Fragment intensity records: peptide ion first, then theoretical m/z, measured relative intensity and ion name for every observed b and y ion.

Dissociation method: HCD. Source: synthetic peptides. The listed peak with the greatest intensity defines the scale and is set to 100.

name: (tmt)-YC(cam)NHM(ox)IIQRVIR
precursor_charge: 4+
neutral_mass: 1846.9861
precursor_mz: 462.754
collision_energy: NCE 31
mass_to_charge: [175.119, 272.190, 288.203, 336.219, 387.271, 392.761, 393.234, 394.569, 402.687, 449.303, 476.204, 487.915, 522.821, 532.746, 553.264, 591.350, 667.307, 804.366]
h: [37, 5, 8, 5, 14, 22, 12, 25, 44, 100, 12, 3, 37, 8, 31, 7, 73, 7]
assignment: ["y1", "y4++", "y2", "y5++", "y3", "y6++", "b1", "y9+++", "b4++", "y7++", "b5++", "b9+++", "y8++", "b6++", "b2", "y9++", "b3", "b4"]

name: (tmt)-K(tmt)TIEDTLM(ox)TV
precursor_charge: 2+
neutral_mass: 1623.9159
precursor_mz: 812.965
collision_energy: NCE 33
mass_to_charge: [118.086, 219.134, 366.169, 523.318, 573.842, 587.428, 630.384, 688.476, 703.902, 754.426, 801.560, 930.602, 1045.629, 1146.677, 1259.761, 1406.797]
h: [1, 11, 13, 86, 74, 7, 100, 3, 81, 22, 4, 6, 13, 16, 16, 3]
assignment: ["y1", "y2", "y3", "b5++", "b6++", "b1", "b7++", "b2", "b8++", "b9++", "b3", "b4", "b5", "b6", "b7", "b8"]

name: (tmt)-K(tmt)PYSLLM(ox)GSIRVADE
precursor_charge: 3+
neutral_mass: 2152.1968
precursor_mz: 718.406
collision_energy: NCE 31
mass_to_charge: [148.060, 263.087, 294.218, 334.124, 342.744, 424.276, 433.193, 467.792, 497.237, 524.334, 553.779, 580.876, 587.428, 589.294, 654.393, 682.904, 702.378, 726.420, 782.962, 783.895, 789.410, 846.432, 946.066, 993.467, 1047.660, 1106.551, 1219.635, 1306.667, 1566.783]
h: [9, 12, 64, 3, 3, 19, 3, 42, 3, 83, 6, 100, 25, 6, 67, 6, 8, 12, 3, 9, 6, 31, 2, 16, 3, 8, 2, 2, 3]
assignment: ["y1", "y2", "b1++", "y3", "b2++", "b3++", "y4", "b4++", "y9++", "b5++", "y10++", "b6++", "b1", "y5", "b7++", "b8++", "y6", "b9++", "b10++", "y14++", "y7", "y8", "b13++", "y9", "b5", "y10", "y11", "y12", "y14"]

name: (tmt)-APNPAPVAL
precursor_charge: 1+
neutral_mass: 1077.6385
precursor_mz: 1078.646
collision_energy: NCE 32
mass_to_charge: [203.139, 301.207, 398.260, 399.260, 470.297, 512.303, 567.350, 609.356, 680.393, 681.393, 777.446, 778.446, 876.514, 947.551]
h: [2, 68, 9, 43, 3, 80, 29, 19, 100, 4, 4, 28, 17, 13]
assignment: ["y2", "b1", "b2", "y4", "y5", "b3", "y6", "b4", "b5", "y7", "b6", "y8", "b7", "b8"]

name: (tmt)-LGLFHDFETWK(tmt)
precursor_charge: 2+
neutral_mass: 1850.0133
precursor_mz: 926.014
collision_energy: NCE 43
mass_to_charge: [343.254, 376.276, 400.276, 456.761, 513.360, 562.355, 660.428, 663.403, 792.445, 797.487, 912.514, 939.514, 1054.541, 1059.583, 1188.625, 1191.600]
h: [46, 65, 100, 11, 91, 35, 49, 31, 12, 11, 44, 20, 12, 5, 9, 8]
assignment: ["b1", "y1", "b2", "b6++", "b3", "y2", "b4", "y3", "y4", "b5", "b6", "y5", "y6", "b7", "b8", "y7"]

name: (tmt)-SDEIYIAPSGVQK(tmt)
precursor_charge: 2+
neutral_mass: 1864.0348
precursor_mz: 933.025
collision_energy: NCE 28
mass_to_charge: [317.202, 376.276, 422.758, 432.229, 504.334, 561.272, 603.403, 660.424, 674.356, 747.456, 837.419, 844.509, 915.546, 950.503, 1021.540, 1028.630, 1191.693, 1304.778, 1361.715, 1433.820]
h: [7, 23, 2, 35, 19, 40, 4, 9, 46, 5, 52, 100, 68, 56, 56, 20, 18, 4, 2, 4]
assignment: ["b1", "y1", "y6++", "b2", "y2", "b3", "y3", "y4", "b4", "y5", "b5", "y6", "y7", "b6", "b7", "y8", "y9", "y10", "b11", "y11"]

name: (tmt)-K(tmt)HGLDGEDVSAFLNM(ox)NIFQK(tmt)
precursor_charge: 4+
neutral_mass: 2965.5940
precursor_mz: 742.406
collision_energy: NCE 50
mass_to_charge: [294.218, 362.747, 376.276, 391.258, 437.575, 447.800, 504.334, 505.313, 533.824, 587.428, 598.345, 651.403, 655.859, 705.393, 724.487, 748.909, 764.487, 781.508, 784.428, 878.530, 1009.620, 1310.710]
h: [2, 6, 29, 10, 3, 7, 15, 47, 8, 9, 16, 22, 100, 12, 3, 12, 2, 1, 5, 2, 3, 3]
assignment: ["b1++", "b2++", "y1", "b3++", "b8+++", "b4++", "y2", "b5++", "b6++", "b1", "b7++", "y3", "b8++", "b9++", "b2", "b10++", "y4", "b3", "b11++", "y5", "b5", "b8"]

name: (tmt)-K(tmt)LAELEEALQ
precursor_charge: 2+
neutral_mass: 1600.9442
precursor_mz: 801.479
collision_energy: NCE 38
mass_to_charge: [147.076, 260.160, 507.342, 571.863, 587.428, 636.384, 671.903, 700.512, 728.445, 771.549, 900.592, 1013.676, 1142.719, 1271.761, 1342.798]
h: [34, 14, 22, 57, 9, 100, 45, 4, 2, 3, 7, 4, 5, 6, 3]
assignment: ["y1", "y2", "b5++", "b6++", "b1", "b7++", "b8++", "b2", "b9++", "b3", "b4", "b5", "b6", "b7", "b8"]

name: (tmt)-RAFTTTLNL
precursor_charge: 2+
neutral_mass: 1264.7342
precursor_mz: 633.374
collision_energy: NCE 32
mass_to_charge: [132.102, 246.145, 353.216, 359.229, 386.271, 403.740, 454.264, 510.806, 567.827, 604.377, 705.424, 806.472, 907.520, 1020.604, 1134.647]
h: [4, 28, 2, 2, 4, 4, 40, 54, 100, 3, 2, 3, 17, 22, 5]
assignment: ["y1", "y2", "b4++", "y3", "b1", "b5++", "b6++", "b7++", "b8++", "b3", "b4", "b5", "b6", "b7", "b8"]

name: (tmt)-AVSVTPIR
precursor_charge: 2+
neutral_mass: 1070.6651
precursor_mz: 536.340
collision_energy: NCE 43
mass_to_charge: [175.119, 288.203, 301.207, 385.256, 400.276, 486.303, 487.308, 585.372, 586.376, 672.404, 687.424, 771.472, 784.477]
h: [100, 3, 52, 23, 37, 9, 61, 7, 53, 22, 57, 15, 2]
assignment: ["y1", "y2", "b1", "y3", "b2", "y4", "b3", "y5", "b4", "y6", "b5", "y7", "b6"]

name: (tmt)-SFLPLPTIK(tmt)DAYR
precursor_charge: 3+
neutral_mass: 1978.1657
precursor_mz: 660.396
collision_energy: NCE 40
mass_to_charge: [175.119, 317.202, 338.182, 409.219, 441.256, 464.271, 497.798, 524.246, 577.355, 596.848, 653.390, 674.407, 701.916, 728.471, 758.458, 785.984, 787.492, 821.503, 831.993, 881.504, 903.034, 985.592, 994.588, 1095.636, 1192.689, 1305.773, 1402.826]
h: [34, 29, 3, 64, 2, 74, 2, 6, 100, 29, 3, 7, 19, 1, 5, 9, 15, 3, 1, 3, 3, 1, 6, 3, 15, 1, 6]
assignment: ["y1", "b1", "y2", "y3", "y5++", "b2", "y6++", "y4", "b3", "y8++", "y9++", "b4", "y10++", "b9++", "y11++", "b10++", "b5", "b11++", "y12++", "y5", "b12++", "b7", "y6", "y7", "y8", "y9", "y10"]

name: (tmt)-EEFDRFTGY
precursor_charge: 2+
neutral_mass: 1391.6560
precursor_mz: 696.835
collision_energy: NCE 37
mass_to_charge: [182.081, 239.103, 340.150, 359.213, 453.730, 488.255, 527.264, 577.788, 606.298, 635.324, 643.320, 750.351, 758.347, 905.415, 1034.458]
h: [28, 26, 7, 30, 42, 51, 2, 7, 12, 40, 77, 100, 7, 28, 40]
assignment: ["y1", "y2", "y3", "b1", "b5++", "b2", "b6++", "b7++", "b8++", "b3", "y5", "b4", "y6", "y7", "y8"]

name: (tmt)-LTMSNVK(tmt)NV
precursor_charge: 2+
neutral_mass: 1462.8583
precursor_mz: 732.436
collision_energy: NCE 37
mass_to_charge: [232.129, 343.254, 444.302, 575.342, 589.387, 616.875, 662.374, 673.897, 688.456, 776.417, 802.498, 875.486, 889.530, 1020.571, 1121.619]
h: [1, 100, 55, 30, 56, 55, 23, 44, 17, 45, 14, 30, 26, 18, 40]
assignment: ["y2", "b1", "b2", "b3", "y3", "b7++", "b4", "b8++", "y4", "b5", "y5", "b6", "y6", "y7", "y8"]

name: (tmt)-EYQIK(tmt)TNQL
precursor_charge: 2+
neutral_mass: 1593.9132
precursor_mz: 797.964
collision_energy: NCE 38
mass_to_charge: [359.213, 522.276, 560.842, 611.366, 650.335, 668.387, 732.417, 763.419, 832.509, 945.593, 1073.652, 1236.715]
h: [100, 43, 48, 29, 100, 57, 38, 48, 48, 19, 14, 19]
assignment: ["b1", "b2", "b5++", "b6++", "b3", "b7++", "b8++", "b4", "y5", "y6", "y7", "y8"]